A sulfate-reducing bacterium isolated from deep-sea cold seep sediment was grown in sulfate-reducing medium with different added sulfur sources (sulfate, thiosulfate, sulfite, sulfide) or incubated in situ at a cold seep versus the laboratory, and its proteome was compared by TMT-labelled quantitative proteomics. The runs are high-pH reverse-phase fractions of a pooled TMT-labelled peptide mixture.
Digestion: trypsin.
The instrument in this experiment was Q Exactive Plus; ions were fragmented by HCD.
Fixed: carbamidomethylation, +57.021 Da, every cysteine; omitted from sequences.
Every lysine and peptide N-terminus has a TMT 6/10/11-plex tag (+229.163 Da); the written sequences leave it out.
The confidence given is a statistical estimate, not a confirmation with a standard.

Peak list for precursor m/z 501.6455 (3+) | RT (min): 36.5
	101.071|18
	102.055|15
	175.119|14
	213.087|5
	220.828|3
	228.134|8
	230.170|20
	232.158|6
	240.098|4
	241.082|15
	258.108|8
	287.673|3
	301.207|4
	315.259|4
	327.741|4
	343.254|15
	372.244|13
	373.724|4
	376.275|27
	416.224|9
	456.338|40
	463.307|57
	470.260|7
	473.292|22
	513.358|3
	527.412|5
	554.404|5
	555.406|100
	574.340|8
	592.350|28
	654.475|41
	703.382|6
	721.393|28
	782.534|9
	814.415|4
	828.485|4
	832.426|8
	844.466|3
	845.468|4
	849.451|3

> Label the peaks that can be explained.
376.28 is y1 +K, 463.31 is y2 +S, 232.16 is y2(2+), 592.35 is y3 +E, 721.39 is y4 +E, 849.45 is y5 +Q, 343.25 is b1 +I, 456.34 is b2 +L, 555.41 is b3 +V, 654.48 is b4 +V, 782.53 is b5 +Q, 574.34 is y3-H2O, 287.67 is y3-H2O(2+), 703.38 is y4-H2O, 832.43 is y5-NH3, 416.22 is y5-H2O(2+), 315.26 is a1, 527.41 is a3, 228.13 is int(VQ), 240.10 is int(QE-H2O), 258.11 is int(QE), 101.07 is Q immonium, 102.06 is E immonium, 230.17 is cleaved tag

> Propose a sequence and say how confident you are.
ILVVQEESK (very high, 99%)

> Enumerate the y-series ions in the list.
y1, y2, y3, y4 and y5.